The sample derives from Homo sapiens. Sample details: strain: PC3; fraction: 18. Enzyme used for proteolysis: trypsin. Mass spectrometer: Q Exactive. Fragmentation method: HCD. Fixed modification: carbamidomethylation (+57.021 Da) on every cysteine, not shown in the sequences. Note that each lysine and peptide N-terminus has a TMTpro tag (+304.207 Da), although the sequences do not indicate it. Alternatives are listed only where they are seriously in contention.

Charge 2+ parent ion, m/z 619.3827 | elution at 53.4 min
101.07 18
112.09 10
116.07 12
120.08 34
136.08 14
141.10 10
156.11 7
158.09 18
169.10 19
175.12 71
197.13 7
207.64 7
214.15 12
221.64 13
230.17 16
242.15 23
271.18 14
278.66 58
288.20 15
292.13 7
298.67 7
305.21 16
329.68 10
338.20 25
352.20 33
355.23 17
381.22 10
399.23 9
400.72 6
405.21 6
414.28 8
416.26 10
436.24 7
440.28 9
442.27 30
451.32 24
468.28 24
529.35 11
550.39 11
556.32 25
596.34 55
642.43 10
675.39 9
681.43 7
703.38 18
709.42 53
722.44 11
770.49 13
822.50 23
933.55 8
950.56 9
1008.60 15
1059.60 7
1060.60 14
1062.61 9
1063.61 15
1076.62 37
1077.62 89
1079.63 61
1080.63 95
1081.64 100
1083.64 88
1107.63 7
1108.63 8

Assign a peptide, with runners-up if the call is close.
YQLLQLR, 99%

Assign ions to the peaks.
175.12 y1; 596.34 b2; 709.42 b3; 468.28 b1; 822.50 b4; 158.09 y1-NH3; 101.07 imm. Q; 355.23 int(QLL); 305.21 intact tag; 288.20 y2; 271.18 y2-NH3; 136.08 imm. Y; 770.49 y6; 529.35 y4; 642.43 y5; 112.09 imm. R-NH3; 416.26 y3; 950.56 b5; 399.23 y3-NH3; 440.28 a1; 681.43 a3

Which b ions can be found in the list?
b1, b2, b3, b4 and b5.

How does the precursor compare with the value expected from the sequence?
Since the calculated m/z is 619.3830, the error works out to -0.5 ppm.